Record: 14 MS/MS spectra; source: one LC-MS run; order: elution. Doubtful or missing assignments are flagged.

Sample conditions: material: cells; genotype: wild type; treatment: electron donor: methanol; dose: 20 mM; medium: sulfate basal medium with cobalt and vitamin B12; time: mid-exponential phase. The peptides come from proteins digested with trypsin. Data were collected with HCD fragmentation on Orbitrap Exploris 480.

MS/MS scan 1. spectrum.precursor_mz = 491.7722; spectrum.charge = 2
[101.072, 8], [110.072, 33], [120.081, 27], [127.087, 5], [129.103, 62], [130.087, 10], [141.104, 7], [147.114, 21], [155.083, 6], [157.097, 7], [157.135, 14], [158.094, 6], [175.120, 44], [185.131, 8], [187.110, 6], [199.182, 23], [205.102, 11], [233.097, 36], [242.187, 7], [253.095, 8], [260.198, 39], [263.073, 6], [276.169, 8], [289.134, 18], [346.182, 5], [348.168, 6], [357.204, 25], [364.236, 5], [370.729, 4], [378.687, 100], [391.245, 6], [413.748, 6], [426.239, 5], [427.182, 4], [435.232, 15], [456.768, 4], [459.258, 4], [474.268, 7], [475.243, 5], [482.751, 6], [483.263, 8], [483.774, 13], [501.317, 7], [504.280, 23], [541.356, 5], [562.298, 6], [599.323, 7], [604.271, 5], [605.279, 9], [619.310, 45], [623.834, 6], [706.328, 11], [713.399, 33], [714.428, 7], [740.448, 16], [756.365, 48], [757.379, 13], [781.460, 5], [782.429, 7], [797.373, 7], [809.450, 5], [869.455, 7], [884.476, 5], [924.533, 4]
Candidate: IIHDLSER, leaning, 80%
Fragment annotation: 378.687 -> y6^2, 756.365 -> y6, 619.310 -> y5, 175.120 -> y1, 110.072 -> H immonium, 199.182 -> a2, 504.280 -> y4, 435.232 -> y7^2, 483.263 -> parent-NH3^2, 869.455 -> y7, 158.094 -> y1-NH3, 364.236 -> b3

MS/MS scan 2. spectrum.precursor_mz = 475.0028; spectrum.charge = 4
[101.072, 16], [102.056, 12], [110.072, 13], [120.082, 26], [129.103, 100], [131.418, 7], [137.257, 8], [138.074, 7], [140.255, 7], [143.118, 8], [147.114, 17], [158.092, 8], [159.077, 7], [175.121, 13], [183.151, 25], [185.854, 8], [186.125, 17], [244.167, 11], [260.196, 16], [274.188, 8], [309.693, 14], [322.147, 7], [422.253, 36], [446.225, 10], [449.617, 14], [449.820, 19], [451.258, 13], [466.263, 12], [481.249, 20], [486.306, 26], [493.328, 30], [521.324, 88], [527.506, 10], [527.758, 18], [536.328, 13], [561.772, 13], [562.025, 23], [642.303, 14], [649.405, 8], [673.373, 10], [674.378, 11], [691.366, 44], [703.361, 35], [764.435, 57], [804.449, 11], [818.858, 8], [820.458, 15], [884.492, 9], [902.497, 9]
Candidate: none found

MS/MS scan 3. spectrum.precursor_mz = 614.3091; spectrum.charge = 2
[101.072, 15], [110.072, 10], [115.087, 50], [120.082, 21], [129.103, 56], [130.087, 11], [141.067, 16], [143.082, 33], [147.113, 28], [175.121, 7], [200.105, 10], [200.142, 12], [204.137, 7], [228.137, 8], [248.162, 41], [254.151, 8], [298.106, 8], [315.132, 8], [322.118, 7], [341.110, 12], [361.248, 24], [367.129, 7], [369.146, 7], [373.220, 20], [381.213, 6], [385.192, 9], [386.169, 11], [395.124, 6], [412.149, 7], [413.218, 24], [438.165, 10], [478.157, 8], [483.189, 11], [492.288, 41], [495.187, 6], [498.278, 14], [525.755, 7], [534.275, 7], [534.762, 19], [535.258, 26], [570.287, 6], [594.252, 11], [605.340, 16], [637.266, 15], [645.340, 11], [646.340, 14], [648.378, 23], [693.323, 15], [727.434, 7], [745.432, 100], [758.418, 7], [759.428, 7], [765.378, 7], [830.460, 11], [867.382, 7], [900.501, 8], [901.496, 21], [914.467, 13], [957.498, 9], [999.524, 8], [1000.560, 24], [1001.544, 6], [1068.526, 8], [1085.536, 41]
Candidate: unidentified

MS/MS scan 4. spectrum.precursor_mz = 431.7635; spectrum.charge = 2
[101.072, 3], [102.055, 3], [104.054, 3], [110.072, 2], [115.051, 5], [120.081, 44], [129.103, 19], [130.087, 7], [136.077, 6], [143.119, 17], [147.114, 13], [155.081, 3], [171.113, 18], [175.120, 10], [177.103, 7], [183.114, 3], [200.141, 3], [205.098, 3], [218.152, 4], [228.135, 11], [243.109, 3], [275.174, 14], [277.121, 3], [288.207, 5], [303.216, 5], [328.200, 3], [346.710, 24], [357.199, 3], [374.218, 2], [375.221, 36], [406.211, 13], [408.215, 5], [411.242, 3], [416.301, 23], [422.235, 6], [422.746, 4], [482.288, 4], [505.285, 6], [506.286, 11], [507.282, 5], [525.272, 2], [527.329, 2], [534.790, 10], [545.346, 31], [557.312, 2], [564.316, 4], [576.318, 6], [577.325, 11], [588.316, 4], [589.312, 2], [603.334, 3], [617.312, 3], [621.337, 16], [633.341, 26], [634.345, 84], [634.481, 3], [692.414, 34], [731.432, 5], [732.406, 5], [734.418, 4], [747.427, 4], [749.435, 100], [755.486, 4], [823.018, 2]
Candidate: LGFELRK, fairly confident, 95%
Explained intensity: 54%
Fragment annotation: 749.435 -> y6, 120.081 -> F immonium, 375.221 -> y6^2, 692.414 -> y5, 545.346 -> y4, 346.710 -> y5^2, 416.301 -> y3, 129.103 -> y1-H2O, 171.113 -> b2, 143.119 -> a2, 147.114 -> y1, 177.103 -> internal GF-CO, 130.087 -> y1-NH3, 732.406 -> y6-NH3, 303.216 -> y2, 102.055 -> E immonium, 277.121 -> internal FE, 205.098 -> internal GF, 527.329 -> y4-H2O
Probable co-eluting peptide: GGLGAVMGAK [z=2] - 115.051 -> b2, 218.152 -> y2, 228.135 -> b3, 275.174 -> y3, 406.211 -> y4, 505.285 -> y5, 576.318 -> y6, 633.341 -> y7

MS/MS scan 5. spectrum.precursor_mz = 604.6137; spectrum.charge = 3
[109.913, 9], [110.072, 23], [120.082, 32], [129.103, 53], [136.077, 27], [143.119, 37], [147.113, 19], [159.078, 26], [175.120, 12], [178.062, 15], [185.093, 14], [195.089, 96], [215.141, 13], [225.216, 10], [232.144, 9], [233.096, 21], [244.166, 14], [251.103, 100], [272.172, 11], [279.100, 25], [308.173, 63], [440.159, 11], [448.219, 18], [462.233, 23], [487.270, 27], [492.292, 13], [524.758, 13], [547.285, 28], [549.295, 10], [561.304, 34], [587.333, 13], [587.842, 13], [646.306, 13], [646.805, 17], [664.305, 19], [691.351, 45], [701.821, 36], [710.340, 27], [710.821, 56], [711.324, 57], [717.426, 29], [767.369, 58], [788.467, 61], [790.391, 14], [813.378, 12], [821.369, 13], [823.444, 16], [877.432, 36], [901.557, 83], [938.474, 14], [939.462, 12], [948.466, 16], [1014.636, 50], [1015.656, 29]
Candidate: DYIEESHDIYERDK, confident, 98%
Explained intensity: 37%
Fragment annotation: 251.103 -> a2, 767.369 -> y12^2, 711.324 -> y11^2 isotope, 710.821 -> y11^2, 129.103 -> y1-H2O, 701.821 -> y11-H2O^2, 547.285 -> y4, 710.340 -> y5, 136.077 -> Y immonium, 279.100 -> b2, 110.072 -> H immonium, 147.113 -> y1, 646.805 -> y10^2 isotope, 823.444 -> y6, 938.474 -> y7, 646.306 -> y10^2
Probable co-eluting peptide: GHILASATLIGR [z=2] - 175.120 -> y1, 195.089 -> b2, 232.144 -> y2, 308.173 -> b3, 788.467 -> y8, 901.557 -> y9, 1014.636 -> y10

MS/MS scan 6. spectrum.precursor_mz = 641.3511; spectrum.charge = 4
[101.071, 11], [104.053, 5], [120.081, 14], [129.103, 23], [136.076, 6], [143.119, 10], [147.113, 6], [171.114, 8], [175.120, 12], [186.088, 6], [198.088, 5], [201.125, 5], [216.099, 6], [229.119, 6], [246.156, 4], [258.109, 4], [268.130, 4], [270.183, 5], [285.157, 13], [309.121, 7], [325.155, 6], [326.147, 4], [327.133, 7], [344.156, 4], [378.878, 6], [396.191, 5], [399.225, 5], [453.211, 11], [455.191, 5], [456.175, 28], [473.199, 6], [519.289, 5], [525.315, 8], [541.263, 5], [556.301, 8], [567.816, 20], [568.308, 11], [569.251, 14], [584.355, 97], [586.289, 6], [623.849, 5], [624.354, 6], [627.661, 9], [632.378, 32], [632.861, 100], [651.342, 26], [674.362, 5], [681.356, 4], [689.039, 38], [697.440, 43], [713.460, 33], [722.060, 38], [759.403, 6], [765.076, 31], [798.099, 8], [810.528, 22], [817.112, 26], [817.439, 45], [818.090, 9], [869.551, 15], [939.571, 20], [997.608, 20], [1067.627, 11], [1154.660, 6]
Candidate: LGVEVIAVDRYPNAPAMQVAHRR, fairly confident, 85%
Explained intensity: 30%
Fragment annotation: 817.439 -> y22^3 isotope, 689.039 -> y18^3, 722.060 -> y19^3, 765.076 -> y20^3, 817.112 -> y22^3, 651.342 -> y17^3, 175.120 -> y1, 101.071 -> Q immonium, 143.119 -> a2, 627.661 -> y16^3, 171.114 -> b2, 798.099 -> y21^3, 556.301 -> y14^3, 136.076 -> Y immonium, 399.225 -> b4, 674.362 -> y12^2, 104.053 -> M immonium, 270.183 -> b3
Probable co-eluting peptide: QSQEIIPQIAR [z=2] - 216.099 -> b2, 246.156 -> y2, 473.199 -> b4, 584.355 -> y5, 586.289 -> b5, 697.440 -> y6, 810.528 -> y7, 939.571 -> y8, 1067.627 -> y9, 1154.660 -> y10

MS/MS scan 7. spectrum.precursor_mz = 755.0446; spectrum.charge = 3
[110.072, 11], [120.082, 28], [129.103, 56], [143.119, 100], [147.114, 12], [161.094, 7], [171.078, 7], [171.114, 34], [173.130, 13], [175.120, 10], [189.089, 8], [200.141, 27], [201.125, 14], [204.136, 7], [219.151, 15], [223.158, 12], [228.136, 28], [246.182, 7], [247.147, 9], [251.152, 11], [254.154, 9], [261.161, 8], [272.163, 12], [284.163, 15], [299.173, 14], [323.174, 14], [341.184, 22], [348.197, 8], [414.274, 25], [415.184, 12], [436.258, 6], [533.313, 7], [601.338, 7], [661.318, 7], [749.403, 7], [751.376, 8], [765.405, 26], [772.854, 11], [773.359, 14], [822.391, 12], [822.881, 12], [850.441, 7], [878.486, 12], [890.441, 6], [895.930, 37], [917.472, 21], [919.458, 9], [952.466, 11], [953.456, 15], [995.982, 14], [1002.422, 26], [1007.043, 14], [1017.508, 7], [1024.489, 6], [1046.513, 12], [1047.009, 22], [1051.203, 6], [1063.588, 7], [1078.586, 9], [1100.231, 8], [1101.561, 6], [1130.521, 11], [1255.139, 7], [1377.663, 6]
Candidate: unidentified

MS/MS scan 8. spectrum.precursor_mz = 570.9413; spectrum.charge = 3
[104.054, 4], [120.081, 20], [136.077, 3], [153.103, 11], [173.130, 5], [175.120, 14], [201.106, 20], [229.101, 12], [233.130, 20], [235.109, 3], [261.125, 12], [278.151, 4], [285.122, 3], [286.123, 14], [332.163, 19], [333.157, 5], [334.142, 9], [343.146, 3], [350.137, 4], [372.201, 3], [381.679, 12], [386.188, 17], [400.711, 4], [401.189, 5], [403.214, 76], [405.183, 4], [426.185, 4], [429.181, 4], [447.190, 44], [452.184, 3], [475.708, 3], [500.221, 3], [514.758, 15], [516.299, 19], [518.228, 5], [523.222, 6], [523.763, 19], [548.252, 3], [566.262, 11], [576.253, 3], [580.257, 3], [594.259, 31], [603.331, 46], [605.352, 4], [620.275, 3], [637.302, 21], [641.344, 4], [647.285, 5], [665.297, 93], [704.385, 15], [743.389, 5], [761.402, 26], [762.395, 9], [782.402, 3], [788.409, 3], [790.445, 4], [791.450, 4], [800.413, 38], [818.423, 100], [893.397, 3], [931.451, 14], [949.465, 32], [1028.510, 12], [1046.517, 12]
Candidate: not identified

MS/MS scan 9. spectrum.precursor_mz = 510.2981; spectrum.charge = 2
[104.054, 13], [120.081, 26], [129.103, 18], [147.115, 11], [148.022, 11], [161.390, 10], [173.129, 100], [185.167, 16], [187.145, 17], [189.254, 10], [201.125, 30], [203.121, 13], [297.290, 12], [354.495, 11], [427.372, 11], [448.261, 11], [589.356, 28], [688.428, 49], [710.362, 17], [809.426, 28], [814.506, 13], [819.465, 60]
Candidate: SLMVELLSK, fairly confident, 90%
Explained intensity: 60%
Fragment annotation: 173.129 -> a2, 819.465 -> y7, 688.428 -> y6, 201.125 -> b2, 589.356 -> y5, 129.103 -> y1-H2O, 104.054 -> M immonium, 147.115 -> y1

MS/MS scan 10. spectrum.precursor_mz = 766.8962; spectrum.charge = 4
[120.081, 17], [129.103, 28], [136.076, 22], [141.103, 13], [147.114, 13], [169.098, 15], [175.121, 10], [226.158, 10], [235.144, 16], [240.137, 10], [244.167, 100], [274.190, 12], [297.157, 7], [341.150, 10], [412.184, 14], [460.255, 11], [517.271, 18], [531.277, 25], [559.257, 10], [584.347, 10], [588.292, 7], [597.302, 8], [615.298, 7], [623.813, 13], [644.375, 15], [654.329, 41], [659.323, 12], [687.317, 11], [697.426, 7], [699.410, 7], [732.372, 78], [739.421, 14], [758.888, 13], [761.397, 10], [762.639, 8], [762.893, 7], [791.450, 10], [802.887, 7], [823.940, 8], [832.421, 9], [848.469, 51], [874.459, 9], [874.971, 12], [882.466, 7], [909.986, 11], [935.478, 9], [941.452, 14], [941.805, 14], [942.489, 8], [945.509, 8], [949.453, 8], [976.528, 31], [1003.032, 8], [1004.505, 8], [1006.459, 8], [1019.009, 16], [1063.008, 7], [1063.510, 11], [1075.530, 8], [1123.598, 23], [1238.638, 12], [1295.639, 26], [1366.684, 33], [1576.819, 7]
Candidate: unknown
A peptide near this m/z would explain some peaks: APAGDFQGFLAGEVR [z=2] - 169.098 -> b2, 175.121 -> y1, 274.190 -> y2, 297.157 -> b4, 412.184 -> b5, 460.255 -> y4, 644.375 -> y6, 976.528 -> y9, 1295.639 -> y12

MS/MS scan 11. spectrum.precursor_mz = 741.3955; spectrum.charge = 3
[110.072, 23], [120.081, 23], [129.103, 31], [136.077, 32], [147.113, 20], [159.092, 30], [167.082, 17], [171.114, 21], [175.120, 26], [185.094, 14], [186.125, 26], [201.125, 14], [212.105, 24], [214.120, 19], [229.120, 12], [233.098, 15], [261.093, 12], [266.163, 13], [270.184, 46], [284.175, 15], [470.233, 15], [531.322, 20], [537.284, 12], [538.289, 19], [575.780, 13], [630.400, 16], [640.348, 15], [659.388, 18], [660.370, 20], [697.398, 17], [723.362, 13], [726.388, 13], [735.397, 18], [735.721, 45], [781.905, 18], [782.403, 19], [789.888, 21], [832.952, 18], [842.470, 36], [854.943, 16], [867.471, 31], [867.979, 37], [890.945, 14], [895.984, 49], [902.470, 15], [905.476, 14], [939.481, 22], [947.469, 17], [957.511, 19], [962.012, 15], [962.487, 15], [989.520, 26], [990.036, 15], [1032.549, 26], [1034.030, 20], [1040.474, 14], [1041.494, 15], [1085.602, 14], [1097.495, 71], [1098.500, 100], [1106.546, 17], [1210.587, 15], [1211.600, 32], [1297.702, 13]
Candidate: not identified

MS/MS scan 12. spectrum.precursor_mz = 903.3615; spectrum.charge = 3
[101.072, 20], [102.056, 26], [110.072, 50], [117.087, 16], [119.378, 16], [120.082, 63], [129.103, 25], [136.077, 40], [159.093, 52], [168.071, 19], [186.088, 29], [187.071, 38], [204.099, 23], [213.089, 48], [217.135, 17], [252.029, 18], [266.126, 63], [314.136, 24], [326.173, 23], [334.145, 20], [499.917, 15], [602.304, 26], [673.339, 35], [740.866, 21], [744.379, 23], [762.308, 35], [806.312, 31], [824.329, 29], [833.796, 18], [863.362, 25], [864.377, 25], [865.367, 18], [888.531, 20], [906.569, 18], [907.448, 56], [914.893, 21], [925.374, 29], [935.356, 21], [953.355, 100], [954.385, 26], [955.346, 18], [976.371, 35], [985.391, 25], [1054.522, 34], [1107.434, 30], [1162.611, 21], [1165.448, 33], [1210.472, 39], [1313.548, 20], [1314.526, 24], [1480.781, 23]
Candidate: no reliable match

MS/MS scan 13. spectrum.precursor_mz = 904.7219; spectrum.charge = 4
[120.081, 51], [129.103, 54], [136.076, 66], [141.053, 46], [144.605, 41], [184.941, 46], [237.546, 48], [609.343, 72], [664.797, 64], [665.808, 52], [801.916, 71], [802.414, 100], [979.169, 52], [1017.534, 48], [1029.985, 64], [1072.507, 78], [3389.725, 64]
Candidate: no confident match

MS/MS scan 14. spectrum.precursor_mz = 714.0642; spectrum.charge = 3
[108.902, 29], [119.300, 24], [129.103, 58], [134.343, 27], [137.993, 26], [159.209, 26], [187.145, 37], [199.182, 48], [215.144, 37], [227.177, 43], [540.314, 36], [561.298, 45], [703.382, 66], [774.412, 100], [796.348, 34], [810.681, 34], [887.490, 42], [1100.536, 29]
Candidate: AVQAAVLTALDEAIAAAVAESR, tentative, 60%
Fragment annotation: 774.412 -> y8, 703.382 -> y7, 561.298 -> y5, 887.490 -> y9, 540.314 -> b6